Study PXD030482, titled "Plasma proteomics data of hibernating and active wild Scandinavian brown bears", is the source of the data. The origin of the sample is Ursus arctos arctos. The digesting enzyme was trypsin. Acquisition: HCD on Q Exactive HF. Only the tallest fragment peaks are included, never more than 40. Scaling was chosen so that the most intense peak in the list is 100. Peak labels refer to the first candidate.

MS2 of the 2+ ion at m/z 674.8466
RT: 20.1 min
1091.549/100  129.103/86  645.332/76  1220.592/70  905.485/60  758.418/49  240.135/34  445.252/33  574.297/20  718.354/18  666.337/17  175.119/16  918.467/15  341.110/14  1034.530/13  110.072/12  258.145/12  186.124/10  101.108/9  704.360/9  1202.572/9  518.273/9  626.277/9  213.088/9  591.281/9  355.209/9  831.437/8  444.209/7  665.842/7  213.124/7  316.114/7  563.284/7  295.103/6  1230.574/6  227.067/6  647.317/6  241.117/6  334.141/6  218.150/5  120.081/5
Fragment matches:
| m/z | ion |
|---|---|
| 175.119 | y1 |
| 445.252 | y5 |
| 574.297 | y6 |
| 645.332 | y7 |
| 758.418 | y8 |
| 905.485 | y9 |
| 1034.530 | y10 |
| 1091.549 | y11 |
| 1220.592 | y12 |
| 258.145 | b2 |
| 444.209 | b4 |
| 591.281 | b5 |
| 704.360 | b6 |
| 1202.572 | y12-H2O |
| 240.135 | b2-H2O |
| 241.117 | b2-NH3 |
| 101.108 | a1 |
| 563.284 | a5 |
| 665.842 | precursor-H2O^2 |
| 666.337 | precursor-NH3^2 |
| 316.114 | internal-EGE |
| 334.141 | internal-GEF |
| 120.081 | immonium F |
What it could be:
1) KEGEFIAEGGGVR: very high
Chemical formula: C58H93N17O20
Calculated monoisotopic mass: 1347.6783 Da
Bond coverage: 9 of 12
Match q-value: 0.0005
Neutral mass: 1347.679 Da
Peptide ends: one end was not made by the enzyme
Stretches of unproven order: G9-V12